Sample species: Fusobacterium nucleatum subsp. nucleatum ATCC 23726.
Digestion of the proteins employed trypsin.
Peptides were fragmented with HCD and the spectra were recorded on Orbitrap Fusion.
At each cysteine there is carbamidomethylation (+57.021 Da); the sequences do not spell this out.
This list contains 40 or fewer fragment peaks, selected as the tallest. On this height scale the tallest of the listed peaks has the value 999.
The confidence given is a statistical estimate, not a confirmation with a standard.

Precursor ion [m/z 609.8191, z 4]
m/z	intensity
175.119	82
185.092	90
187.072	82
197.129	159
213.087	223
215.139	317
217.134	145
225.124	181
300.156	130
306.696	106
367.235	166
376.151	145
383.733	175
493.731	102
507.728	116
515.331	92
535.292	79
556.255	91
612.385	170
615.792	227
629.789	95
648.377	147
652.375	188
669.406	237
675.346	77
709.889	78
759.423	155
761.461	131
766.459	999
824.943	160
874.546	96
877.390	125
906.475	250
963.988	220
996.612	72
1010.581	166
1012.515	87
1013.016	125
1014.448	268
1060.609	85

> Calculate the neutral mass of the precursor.
Neutral mass: 2435.247 Da; formula: (m/z − 1.00728) × 4.

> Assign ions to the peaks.
175.119 = y1 +R; 515.331 = y5; 612.385 = y6 +P; 306.696 = y6++; 669.406 = y7 +G; 766.459 = y8 +P; 383.733 = y8++; 1010.581 = y10 +PF; 652.375 = y12++ +RH; 709.889 = y13++ +D; 759.423 = y14++ +V; 824.943 = y15++ +M; 906.475 = y16++ +Y; 963.988 = y17++ +D; 1012.515 = y18++ +P; 675.346 = y18+++; 300.156 = b3 +ELG; 225.124 = b2-H2O; 215.139 = a2; 185.092 = int PD-CO; 213.087 = int PD; 376.151 = int PDY; 1013.016 = y18++ iso1

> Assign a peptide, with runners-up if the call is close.
ELGIPDYMVDRHPFPGPGLGIR (0.99)
Further peaks fit a co-eluting peptide: GVGELLLM[Oxidation]QIK, 2+, precursor 608.85. Ions: 535.292 = y4; 648.377 = y5; 761.461 = y6; 874.546 = y7; 1060.609 = y9